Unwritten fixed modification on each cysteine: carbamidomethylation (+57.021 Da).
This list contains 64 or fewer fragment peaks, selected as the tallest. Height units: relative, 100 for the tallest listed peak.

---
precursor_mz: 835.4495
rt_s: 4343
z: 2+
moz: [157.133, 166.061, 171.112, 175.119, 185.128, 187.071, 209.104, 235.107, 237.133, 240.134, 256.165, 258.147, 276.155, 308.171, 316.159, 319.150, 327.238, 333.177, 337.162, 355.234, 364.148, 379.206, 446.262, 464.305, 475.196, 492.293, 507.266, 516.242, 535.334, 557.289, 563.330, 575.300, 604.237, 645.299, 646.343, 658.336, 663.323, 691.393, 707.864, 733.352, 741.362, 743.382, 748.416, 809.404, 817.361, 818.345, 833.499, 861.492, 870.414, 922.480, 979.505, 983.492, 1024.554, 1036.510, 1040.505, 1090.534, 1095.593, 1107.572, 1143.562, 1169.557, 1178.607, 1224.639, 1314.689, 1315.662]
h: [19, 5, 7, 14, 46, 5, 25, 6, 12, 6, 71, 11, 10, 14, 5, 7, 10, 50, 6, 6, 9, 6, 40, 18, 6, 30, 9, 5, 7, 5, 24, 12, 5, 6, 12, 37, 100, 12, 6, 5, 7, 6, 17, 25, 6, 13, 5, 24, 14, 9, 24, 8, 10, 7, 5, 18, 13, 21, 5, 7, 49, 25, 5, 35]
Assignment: ALAVHAQGIYAEIGEK
ID confidence: secure, 99%
Mods: none
Elemental formula: C75H120N20O23
Theoretical neutral mass: 1668.8835 Da
Error: +0.6 ppm
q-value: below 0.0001
Protein: Carboxypeptidase G2 (CPDG2) (Rmet_0024, Q1LSG6)
Position in protein: 353-368
Organism: Cupriavidus metallidurans
Measured neutral mass: 1668.884 Da
Identified fragments: a2 (157.133), int. AV (171.112), b2 (185.128), int. GE (187.071), int. HA (209.104), int. YA (235.107), int. VH (237.133), b3 (256.165), y2-H2O (258.147), y2 (276.155), int. AVH (308.171), a4 (327.238), y3 (333.177), int. HAQ (337.162), b4 (355.234), int. YAE (364.148), int. AVHA (379.206), y4 (446.262), b5 (492.293), a6 (535.334), y5-H2O (557.289), b6 (563.330), y5 (575.300), y6 (646.343), y12++ (658.336), b7 (691.393), y13++ (707.864), y14++ (743.382), b8 (748.416), y7 (809.404), a9 (833.499), b9 (861.492), y8 (922.480), y9 (979.505), b10 (1024.554), y10-NH3 (1090.534), b11 (1095.593), y10 (1107.572), y11 (1178.607), b12 (1224.639), y12 (1315.662)

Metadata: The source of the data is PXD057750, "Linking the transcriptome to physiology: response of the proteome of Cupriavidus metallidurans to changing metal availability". The sample under study is from Cupriavidus metallidurans CH34. Peptides were produced with trypsin as the protease. Instrument and fragmentation method: Orbitrap Exploris 480, HCD.